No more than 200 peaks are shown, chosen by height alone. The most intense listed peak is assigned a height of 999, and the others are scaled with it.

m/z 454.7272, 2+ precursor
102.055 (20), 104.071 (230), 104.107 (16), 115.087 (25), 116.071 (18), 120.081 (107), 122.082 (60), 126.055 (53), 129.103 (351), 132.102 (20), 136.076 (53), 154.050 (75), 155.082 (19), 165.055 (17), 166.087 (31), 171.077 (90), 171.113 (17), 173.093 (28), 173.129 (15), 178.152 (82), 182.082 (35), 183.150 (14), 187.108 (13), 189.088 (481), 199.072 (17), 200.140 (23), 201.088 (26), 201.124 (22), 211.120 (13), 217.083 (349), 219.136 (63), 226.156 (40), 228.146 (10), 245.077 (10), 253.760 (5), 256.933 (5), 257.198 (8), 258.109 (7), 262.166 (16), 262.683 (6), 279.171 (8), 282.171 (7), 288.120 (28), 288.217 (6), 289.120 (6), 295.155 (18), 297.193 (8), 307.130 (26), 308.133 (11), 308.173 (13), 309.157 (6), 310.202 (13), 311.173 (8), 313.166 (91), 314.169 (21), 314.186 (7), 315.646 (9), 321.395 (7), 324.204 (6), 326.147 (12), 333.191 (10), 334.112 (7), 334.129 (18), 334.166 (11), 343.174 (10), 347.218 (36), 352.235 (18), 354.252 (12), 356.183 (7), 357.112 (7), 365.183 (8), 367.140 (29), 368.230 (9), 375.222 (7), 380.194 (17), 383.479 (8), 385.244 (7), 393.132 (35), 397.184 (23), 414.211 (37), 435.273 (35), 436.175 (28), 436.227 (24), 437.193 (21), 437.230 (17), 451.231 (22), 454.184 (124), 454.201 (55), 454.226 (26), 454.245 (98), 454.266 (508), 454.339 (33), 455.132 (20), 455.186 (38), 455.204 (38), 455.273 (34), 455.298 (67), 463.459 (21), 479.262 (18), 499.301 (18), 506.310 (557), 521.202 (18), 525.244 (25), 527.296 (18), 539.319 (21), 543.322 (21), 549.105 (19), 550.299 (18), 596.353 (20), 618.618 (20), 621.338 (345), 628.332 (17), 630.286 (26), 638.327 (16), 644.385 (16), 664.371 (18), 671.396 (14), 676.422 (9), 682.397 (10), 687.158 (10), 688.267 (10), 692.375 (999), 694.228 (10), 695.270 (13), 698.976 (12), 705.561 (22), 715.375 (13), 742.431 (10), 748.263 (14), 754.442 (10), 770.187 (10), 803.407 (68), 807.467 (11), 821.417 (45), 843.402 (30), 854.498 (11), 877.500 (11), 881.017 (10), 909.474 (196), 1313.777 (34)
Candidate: SEADARIF [0.99]
Mods: none
Elemental formula: C39H61N11O14
Theoretical neutral mass: 907.4399 Da
Matched intensity: 46%
Protein: Interferon regulatory factor 7 (IRF7, Q92985)
Location: 53-60
Taxon: Homo sapiens
Order not shown by the fragments: none
Fragment matches: 102.055 [E immonium] | 120.081 [F immonium] | 166.087 [y1] | 173.093 [int EA-CO] | 189.088 [a2] | 199.072 [b2-H2O] | 201.088 [int EA] | 217.083 [b2] | 228.146 [int AR] | 258.109 [int ADA] | 279.171 [y2] | 288.120 [b3] | 307.130 [b6-NH3²⁺] | 311.173 [y5²⁺] | 315.646 [b6²⁺] | 343.174 [int DAR] | 414.211 [int ADAR] | 435.273 [y3] | 506.310 [y4] | 621.338 [y5] | 630.286 [b6] | 692.375 [y6] | 803.407 [y7-H2O] | 821.417 [y7]

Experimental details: In terms of species, the sample is from Homo sapiens. Prep note: protease digestion skipped. Analysis was carried out on Orbitrap Fusion Lumos.